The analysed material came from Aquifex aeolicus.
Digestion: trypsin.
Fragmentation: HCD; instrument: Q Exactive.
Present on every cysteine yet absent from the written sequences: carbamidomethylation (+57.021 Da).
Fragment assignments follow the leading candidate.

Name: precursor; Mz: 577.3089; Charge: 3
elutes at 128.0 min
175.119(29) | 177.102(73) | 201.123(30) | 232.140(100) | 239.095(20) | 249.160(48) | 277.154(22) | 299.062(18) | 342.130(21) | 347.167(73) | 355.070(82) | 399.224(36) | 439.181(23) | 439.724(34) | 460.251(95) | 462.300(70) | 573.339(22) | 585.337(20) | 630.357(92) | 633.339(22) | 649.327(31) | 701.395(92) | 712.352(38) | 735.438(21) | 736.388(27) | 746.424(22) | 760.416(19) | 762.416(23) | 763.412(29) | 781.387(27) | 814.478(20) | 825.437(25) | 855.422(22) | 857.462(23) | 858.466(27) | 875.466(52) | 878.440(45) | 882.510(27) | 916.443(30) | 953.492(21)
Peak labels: 232.140 = y2, 460.251 = y4, 630.357 = y6, 701.395 = y7, 177.102 = a2, 347.167 = y3, 712.352 = internal-PEDKEL, 399.224 = internal-GIIN(+0.98), 916.443 = b8, 763.412 = y14++, 175.119 = y1, 573.339 = y5, 342.130 = internal-PED, 814.478 = y8
Suggested sequence: GFPEDKELIAGIIN(+0.98)GR (99%)
PTMs: deamidation on N14; Monoisotopic mass: 1728.9046 Da; Precursor error: +0.1 ppm; Share of listed intensity explained: 48%; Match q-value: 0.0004; Source protein: 5-methyltetrahydropteroyltriglutamate--homocysteine methyltransferase (metE, O67606); Residues: 283-298; Observed mass: 1728.905 Da; Order taken from the database: G1-F2, P3-L8